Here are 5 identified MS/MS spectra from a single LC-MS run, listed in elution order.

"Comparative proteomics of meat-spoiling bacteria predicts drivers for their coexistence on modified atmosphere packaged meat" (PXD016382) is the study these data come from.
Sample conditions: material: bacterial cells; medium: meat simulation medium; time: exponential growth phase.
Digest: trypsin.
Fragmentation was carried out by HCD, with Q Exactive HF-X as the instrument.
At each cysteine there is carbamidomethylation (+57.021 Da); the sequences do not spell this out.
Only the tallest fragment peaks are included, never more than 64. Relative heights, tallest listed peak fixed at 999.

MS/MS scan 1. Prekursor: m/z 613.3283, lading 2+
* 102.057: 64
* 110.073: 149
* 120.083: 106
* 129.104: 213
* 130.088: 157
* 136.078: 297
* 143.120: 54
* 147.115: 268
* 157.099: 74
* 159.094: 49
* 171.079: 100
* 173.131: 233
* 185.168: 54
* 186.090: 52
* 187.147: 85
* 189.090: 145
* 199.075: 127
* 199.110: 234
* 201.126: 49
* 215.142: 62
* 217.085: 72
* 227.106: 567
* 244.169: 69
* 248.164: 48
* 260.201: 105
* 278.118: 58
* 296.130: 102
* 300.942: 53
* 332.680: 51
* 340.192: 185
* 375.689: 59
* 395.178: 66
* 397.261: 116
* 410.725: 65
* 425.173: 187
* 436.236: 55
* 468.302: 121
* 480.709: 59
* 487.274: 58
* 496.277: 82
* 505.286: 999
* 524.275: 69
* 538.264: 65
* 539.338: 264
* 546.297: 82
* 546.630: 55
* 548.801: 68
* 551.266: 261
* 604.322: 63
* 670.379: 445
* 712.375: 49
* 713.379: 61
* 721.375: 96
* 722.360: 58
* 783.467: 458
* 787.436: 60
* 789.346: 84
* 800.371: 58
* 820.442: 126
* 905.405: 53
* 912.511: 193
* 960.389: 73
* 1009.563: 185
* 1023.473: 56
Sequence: ESPELMAAHLK [0.99]
Chemical formula: C53H88N14O17S | Intensity explained: 65% | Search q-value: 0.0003 | Precursor neutral mass: 1224.642 Da
Ions assigned:
* 102.057: 64 [a(1)]
* 110.073: 149 [immonium H]
* 120.083: 106 [unknown]
* 129.104: 213 [y(1)-H2O]
* 130.088: 157 [y(1)-NH3]
* 136.078: 297 [unknown]
* 143.120: 54 [unknown]
* 147.115: 268 [y(1)]
* 157.099: 74 [unknown]
* 159.094: 49 [unknown]
* 171.079: 100 [unknown]
* 173.131: 233 [unknown]
* 185.168: 54 [unknown]
* 186.090: 52 [unknown]
* 187.147: 85 [unknown]
* 189.090: 145 [a(2)]
* 199.075: 127 [b(2)-H2O]
* 199.110: 234 [int PE-CO]
* 201.126: 49 [unknown]
* 215.142: 62 [unknown]
* 217.085: 72 [b(2)]
* 227.106: 567 [int PE]
* 244.169: 69 [unknown]
* 248.164: 48 [unknown]
* 260.201: 105 [y(2)]
* 278.118: 58 [unknown]
* 296.130: 102 [b(3)-H2O]
* 300.942: 53 [unknown]
* 332.680: 51 [unknown]
* 340.192: 185 [int PEL]
* 375.689: 59 [unknown]
* 395.178: 66 [unknown]
* 397.261: 116 [y(3)]
* 410.725: 65 [unknown]
* 425.173: 187 [b(4)-H2O]
* 436.236: 55 [unknown]
* 468.302: 121 [y(4)]
* 480.709: 59 [unknown]
* 487.274: 58 [unknown]
* 496.277: 82 [y(9)-H2O²⁺]
* 505.286: 999 [y(9)²⁺]
* 524.275: 69 [unknown]
* 538.264: 65 [b(5)-H2O]
* 539.338: 264 [y(5)]
* 546.297: 82 [unknown]
* 546.630: 55 [unknown]
* 548.801: 68 [y(10)²⁺]
* 551.266: 261 [unknown]
* 604.322: 63 [precursor-H2O²⁺]
* 670.379: 445 [y(6)]
* 712.375: 49 [unknown]
* 713.379: 61 [unknown]
* 721.375: 96 [unknown]
* 722.360: 58 [unknown]
* 783.467: 458 [y(7)]
* 787.436: 60 [unknown]
* 789.346: 84 [unknown]
* 800.371: 58 [unknown]
* 820.442: 126 [unknown]
* 905.405: 53 [unknown]
* 912.511: 193 [y(8)]
* 960.389: 73 [unknown]
* 1009.563: 185 [y(9)]
* 1023.473: 56 [unknown]

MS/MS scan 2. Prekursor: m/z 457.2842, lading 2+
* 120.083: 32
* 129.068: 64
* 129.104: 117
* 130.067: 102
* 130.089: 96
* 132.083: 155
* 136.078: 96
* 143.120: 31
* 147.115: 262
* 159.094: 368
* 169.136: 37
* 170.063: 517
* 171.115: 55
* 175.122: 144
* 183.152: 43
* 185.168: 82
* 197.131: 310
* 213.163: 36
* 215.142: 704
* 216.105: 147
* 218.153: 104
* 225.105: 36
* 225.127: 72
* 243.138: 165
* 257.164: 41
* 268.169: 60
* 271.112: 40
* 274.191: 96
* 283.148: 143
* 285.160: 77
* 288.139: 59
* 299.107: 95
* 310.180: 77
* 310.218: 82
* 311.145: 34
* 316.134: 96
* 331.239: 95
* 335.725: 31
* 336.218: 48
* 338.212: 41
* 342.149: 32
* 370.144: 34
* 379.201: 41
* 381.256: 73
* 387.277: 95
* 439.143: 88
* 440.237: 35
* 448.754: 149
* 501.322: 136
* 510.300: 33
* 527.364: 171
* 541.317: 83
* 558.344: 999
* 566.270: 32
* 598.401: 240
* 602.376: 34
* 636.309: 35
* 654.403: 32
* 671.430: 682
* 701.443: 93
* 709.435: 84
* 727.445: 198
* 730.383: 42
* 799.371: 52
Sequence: EIIGNIVR [0.99]
Chemical formula: C40H72N12O12 | Intensity explained: 41% | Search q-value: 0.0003 | Precursor neutral mass: 912.554 Da
Ions assigned:
* 120.083: 32 [unknown]
* 129.068: 64 [unknown]
* 129.104: 117 [unknown]
* 130.067: 102 [unknown]
* 130.089: 96 [unknown]
* 132.083: 155 [unknown]
* 136.078: 96 [unknown]
* 143.120: 31 [unknown]
* 147.115: 262 [unknown]
* 159.094: 368 [unknown]
* 169.136: 37 [unknown]
* 170.063: 517 [unknown]
* 171.115: 55 [unknown]
* 175.122: 144 [y(1)]
* 183.152: 43 [unknown]
* 185.168: 82 [unknown]
* 197.131: 310 [unknown]
* 213.163: 36 [unknown]
* 215.142: 704 [a(2)]
* 216.105: 147 [unknown]
* 218.153: 104 [unknown]
* 225.105: 36 [unknown]
* 225.127: 72 [b(2)-H2O]
* 243.138: 165 [b(2)]
* 257.164: 41 [y(2)-NH3]
* 268.169: 60 [unknown]
* 271.112: 40 [unknown]
* 274.191: 96 [y(2)]
* 283.148: 143 [unknown]
* 285.160: 77 [int IGN]
* 288.139: 59 [unknown]
* 299.107: 95 [unknown]
* 310.180: 77 [unknown]
* 310.218: 82 [unknown]
* 311.145: 34 [unknown]
* 316.134: 96 [unknown]
* 331.239: 95 [unknown]
* 335.725: 31 [unknown]
* 336.218: 48 [y(6)²⁺]
* 338.212: 41 [b(3)-H2O]
* 342.149: 32 [unknown]
* 370.144: 34 [unknown]
* 379.201: 41 [unknown]
* 381.256: 73 [unknown]
* 387.277: 95 [y(3)]
* 439.143: 88 [unknown]
* 440.237: 35 [unknown]
* 448.754: 149 [unknown]
* 501.322: 136 [y(4)]
* 510.300: 33 [unknown]
* 527.364: 171 [unknown]
* 541.317: 83 [y(5)-NH3]
* 558.344: 999 [y(5)]
* 566.270: 32 [unknown]
* 598.401: 240 [unknown]
* 602.376: 34 [unknown]
* 636.309: 35 [unknown]
* 654.403: 32 [y(6)-NH3]
* 671.430: 682 [y(6)]
* 701.443: 93 [unknown]
* 709.435: 84 [unknown]
* 727.445: 198 [unknown]
* 730.383: 42 [unknown]
* 799.371: 52 [unknown]
Probable second peptide in the scan: WEAPVIAK (2+), giving y(1) at 147.12, y(2) at 218.15, b(2) at 316.13, y(3) at 331.24, y(5) at 527.36, y(6) at 598.40, y(7) at 727.45

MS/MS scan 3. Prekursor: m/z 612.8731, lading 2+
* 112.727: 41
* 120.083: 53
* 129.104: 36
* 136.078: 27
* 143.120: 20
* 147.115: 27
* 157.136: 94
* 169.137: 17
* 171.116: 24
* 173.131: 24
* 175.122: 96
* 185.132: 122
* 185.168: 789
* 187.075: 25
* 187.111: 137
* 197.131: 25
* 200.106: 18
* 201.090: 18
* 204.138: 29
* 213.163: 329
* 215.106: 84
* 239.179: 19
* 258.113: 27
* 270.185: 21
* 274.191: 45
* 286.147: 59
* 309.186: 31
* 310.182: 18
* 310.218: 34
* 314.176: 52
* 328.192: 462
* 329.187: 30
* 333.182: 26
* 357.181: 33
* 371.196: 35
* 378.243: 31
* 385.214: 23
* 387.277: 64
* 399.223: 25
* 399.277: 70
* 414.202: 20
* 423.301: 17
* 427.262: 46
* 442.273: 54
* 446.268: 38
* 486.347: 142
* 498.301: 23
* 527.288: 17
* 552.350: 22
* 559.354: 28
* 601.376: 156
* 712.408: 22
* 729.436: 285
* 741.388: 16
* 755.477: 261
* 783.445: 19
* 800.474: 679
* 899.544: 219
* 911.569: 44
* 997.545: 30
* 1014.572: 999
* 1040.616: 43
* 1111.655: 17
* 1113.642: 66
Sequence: LAEGVPVIIEGK [0.99]
Chemical formula: C56H97N13O17 | Intensity explained: 16% | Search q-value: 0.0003 | Precursor neutral mass: 1223.732 Da
Ions assigned:
* 112.727: 41 [unknown]
* 120.083: 53 [unknown]
* 129.104: 36 [y(1)-H2O]
* 136.078: 27 [unknown]
* 143.120: 20 [unknown]
* 147.115: 27 [y(1)]
* 157.136: 94 [a(2)]
* 169.137: 17 [unknown]
* 171.116: 24 [unknown]
* 173.131: 24 [unknown]
* 175.122: 96 [unknown]
* 185.132: 122 [b(2)]
* 185.168: 789 [unknown]
* 187.075: 25 [unknown]
* 187.111: 137 [y(2)-NH3]
* 197.131: 25 [unknown]
* 200.106: 18 [unknown]
* 201.090: 18 [unknown]
* 204.138: 29 [y(2)]
* 213.163: 329 [unknown]
* 215.106: 84 [unknown]
* 239.179: 19 [unknown]
* 258.113: 27 [unknown]
* 270.185: 21 [unknown]
* 274.191: 45 [unknown]
* 286.147: 59 [unknown]
* 309.186: 31 [unknown]
* 310.182: 18 [unknown]
* 310.218: 34 [unknown]
* 314.176: 52 [b(3)]
* 328.192: 462 [unknown]
* 329.187: 30 [unknown]
* 333.182: 26 [y(3)]
* 357.181: 33 [unknown]
* 371.196: 35 [b(4)]
* 378.243: 31 [y(7)²⁺]
* 385.214: 23 [unknown]
* 387.277: 64 [unknown]
* 399.223: 25 [unknown]
* 399.277: 70 [unknown]
* 414.202: 20 [unknown]
* 423.301: 17 [unknown]
* 427.262: 46 [unknown]
* 442.273: 54 [unknown]
* 446.268: 38 [y(4)]
* 486.347: 142 [unknown]
* 498.301: 23 [unknown]
* 527.288: 17 [unknown]
* 552.350: 22 [unknown]
* 559.354: 28 [y(5)]
* 601.376: 156 [unknown]
* 712.408: 22 [unknown]
* 729.436: 285 [unknown]
* 741.388: 16 [unknown]
* 755.477: 261 [y(7)]
* 783.445: 19 [unknown]
* 800.474: 679 [unknown]
* 899.544: 219 [unknown]
* 911.569: 44 [y(9)]
* 997.545: 30 [unknown]
* 1014.572: 999 [unknown]
* 1040.616: 43 [y(10)]
* 1111.655: 17 [y(11)]
* 1113.642: 66 [unknown]
Probable second peptide in the scan: LVDVAQDVIVR (2+), giving y(1) at 175.12, b(2) at 213.16, y(2) at 274.19, b(3) at 328.19, y(3) at 387.28, b(4) at 427.26, y(4) at 486.35, b(5) at 498.30, y(5) at 601.38, y(6) at 729.44, b(7) at 741.39, y(7) at 800.47, y(8) at 899.54, y(9) at 1014.57, y(10) at 1113.64

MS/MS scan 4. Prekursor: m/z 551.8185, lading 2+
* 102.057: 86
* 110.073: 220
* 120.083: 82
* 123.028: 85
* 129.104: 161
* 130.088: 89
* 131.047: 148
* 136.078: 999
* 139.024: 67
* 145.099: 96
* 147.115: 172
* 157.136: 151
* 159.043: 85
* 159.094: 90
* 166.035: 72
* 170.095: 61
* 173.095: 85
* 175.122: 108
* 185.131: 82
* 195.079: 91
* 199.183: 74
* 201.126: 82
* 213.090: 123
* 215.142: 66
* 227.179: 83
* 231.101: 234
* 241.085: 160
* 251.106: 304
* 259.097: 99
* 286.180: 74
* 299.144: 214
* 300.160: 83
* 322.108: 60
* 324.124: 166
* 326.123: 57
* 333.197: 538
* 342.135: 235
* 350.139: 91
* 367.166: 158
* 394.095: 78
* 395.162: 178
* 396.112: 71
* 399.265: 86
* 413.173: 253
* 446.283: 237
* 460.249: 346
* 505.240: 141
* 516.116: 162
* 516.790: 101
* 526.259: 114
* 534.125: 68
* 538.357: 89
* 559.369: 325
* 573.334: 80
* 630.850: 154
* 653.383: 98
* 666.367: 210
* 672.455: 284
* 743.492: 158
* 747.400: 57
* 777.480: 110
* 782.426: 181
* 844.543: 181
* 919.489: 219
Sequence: EETALLIWK [0.99]
Chemical formula: C52H83N11O15 | Intensity explained: 36% | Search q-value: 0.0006 | Precursor neutral mass: 1101.622 Da
Ions assigned:
* 102.057: 86 [a(1)]
* 110.073: 220 [unknown]
* 120.083: 82 [unknown]
* 123.028: 85 [unknown]
* 129.104: 161 [y(1)-H2O]
* 130.088: 89 [y(1)-NH3]
* 131.047: 148 [unknown]
* 136.078: 999 [unknown]
* 139.024: 67 [unknown]
* 145.099: 96 [unknown]
* 147.115: 172 [y(1)]
* 157.136: 151 [unknown]
* 159.043: 85 [unknown]
* 159.094: 90 [immonium W]
* 166.035: 72 [unknown]
* 170.095: 61 [unknown]
* 173.095: 85 [unknown]
* 175.122: 108 [unknown]
* 185.131: 82 [unknown]
* 195.079: 91 [unknown]
* 199.183: 74 [unknown]
* 201.126: 82 [unknown]
* 213.090: 123 [unknown]
* 215.142: 66 [unknown]
* 227.179: 83 [unknown]
* 231.101: 234 [a(2)]
* 241.085: 160 [b(2)-H2O]
* 251.106: 304 [unknown]
* 259.097: 99 [b(2)]
* 286.180: 74 [int TAL]
* 299.144: 214 [unknown]
* 300.160: 83 [unknown]
* 322.108: 60 [unknown]
* 324.124: 166 [unknown]
* 326.123: 57 [unknown]
* 333.197: 538 [y(2)]
* 342.135: 235 [b(3)-H2O]
* 350.139: 91 [unknown]
* 367.166: 158 [unknown]
* 394.095: 78 [unknown]
* 395.162: 178 [unknown]
* 396.112: 71 [unknown]
* 399.265: 86 [int TALL]
* 413.173: 253 [b(4)-H2O]
* 446.283: 237 [y(3)]
* 460.249: 346 [unknown]
* 505.240: 141 [unknown]
* 516.116: 162 [unknown]
* 516.790: 101 [unknown]
* 526.259: 114 [b(5)-H2O]
* 534.125: 68 [unknown]
* 538.357: 89 [unknown]
* 559.369: 325 [y(4)]
* 573.334: 80 [unknown]
* 630.850: 154 [unknown]
* 653.383: 98 [unknown]
* 666.367: 210 [unknown]
* 672.455: 284 [y(5)]
* 743.492: 158 [y(6)]
* 747.400: 57 [unknown]
* 777.480: 110 [unknown]
* 782.426: 181 [unknown]
* 844.543: 181 [y(7)]
* 919.489: 219 [unknown]

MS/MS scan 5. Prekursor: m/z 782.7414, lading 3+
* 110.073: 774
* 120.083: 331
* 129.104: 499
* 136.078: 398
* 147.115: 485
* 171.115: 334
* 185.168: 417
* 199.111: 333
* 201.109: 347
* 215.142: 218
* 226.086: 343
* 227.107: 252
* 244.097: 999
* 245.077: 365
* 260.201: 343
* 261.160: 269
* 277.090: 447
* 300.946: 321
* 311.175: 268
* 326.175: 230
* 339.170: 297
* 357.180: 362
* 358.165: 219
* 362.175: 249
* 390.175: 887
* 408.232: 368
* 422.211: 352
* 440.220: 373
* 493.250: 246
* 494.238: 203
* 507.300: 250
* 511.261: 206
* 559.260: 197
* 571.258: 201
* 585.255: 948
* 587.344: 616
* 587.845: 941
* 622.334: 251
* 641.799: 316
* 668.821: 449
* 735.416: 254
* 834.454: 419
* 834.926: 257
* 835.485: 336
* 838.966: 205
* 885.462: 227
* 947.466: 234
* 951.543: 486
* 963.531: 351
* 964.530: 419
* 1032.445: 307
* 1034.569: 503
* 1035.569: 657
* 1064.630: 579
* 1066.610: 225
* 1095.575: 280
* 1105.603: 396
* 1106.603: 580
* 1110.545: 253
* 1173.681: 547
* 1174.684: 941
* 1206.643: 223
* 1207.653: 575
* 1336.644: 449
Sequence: (pyro)-QGDKFGTDAEHILFNGPYIIK [0.90]
Chemical formula: C109H160N26O32 | Intensity explained: 22% | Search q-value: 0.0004 | Precursor neutral mass: 2345.202 Da
Ions assigned:
* 110.073: 774 [immonium H]
* 120.083: 331 [immonium F]
* 129.104: 499 [y(1)-H2O]
* 136.078: 398 [immonium Y]
* 147.115: 485 [y(1)]
* 171.115: 334 [unknown]
* 185.168: 417 [unknown]
* 199.111: 333 [unknown]
* 201.109: 347 [unknown]
* 215.142: 218 [unknown]
* 226.086: 343 [unknown]
* 227.107: 252 [unknown]
* 244.097: 999 [unknown]
* 245.077: 365 [unknown]
* 260.201: 343 [y(2)]
* 261.160: 269 [unknown]
* 277.090: 447 [unknown]
* 300.946: 321 [unknown]
* 311.175: 268 [unknown]
* 326.175: 230 [unknown]
* 339.170: 297 [unknown]
* 357.180: 362 [unknown]
* 358.165: 219 [unknown]
* 362.175: 249 [unknown]
* 390.175: 887 [unknown]
* 408.232: 368 [unknown]
* 422.211: 352 [unknown]
* 440.220: 373 [unknown]
* 493.250: 246 [unknown]
* 494.238: 203 [unknown]
* 507.300: 250 [unknown]
* 511.261: 206 [unknown]
* 559.260: 197 [b(5)]
* 571.258: 201 [unknown]
* 585.255: 948 [b(11)²⁺]
* 587.344: 616 [unknown]
* 587.845: 941 [unknown]
* 622.334: 251 [unknown]
* 641.799: 316 [b(12)²⁺]
* 668.821: 449 [unknown]
* 735.416: 254 [unknown]
* 834.454: 419 [unknown]
* 834.926: 257 [unknown]
* 835.485: 336 [unknown]
* 838.966: 205 [unknown]
* 885.462: 227 [unknown]
* 947.466: 234 [unknown]
* 951.543: 486 [y(8)]
* 963.531: 351 [unknown]
* 964.530: 419 [unknown]
* 1032.445: 307 [b(10)]
* 1034.569: 503 [unknown]
* 1035.569: 657 [unknown]
* 1064.630: 579 [y(9)]
* 1066.610: 225 [unknown]
* 1095.575: 280 [unknown]
* 1105.603: 396 [unknown]
* 1106.603: 580 [unknown]
* 1110.545: 253 [unknown]
* 1173.681: 547 [unknown]
* 1174.684: 941 [unknown]
* 1206.643: 223 [unknown]
* 1207.653: 575 [unknown]
* 1336.644: 449 [unknown]
Probable second peptide in the scan: ENLTAAEVIDVFNK (2+), giving b(2) at 244.10, y(2) at 261.16, b(3) at 357.18, y(3) at 408.23, y(4) at 507.30, y(5) at 622.33, y(6) at 735.42, y(8) at 963.53, y(9) at 1034.57, y(10) at 1105.60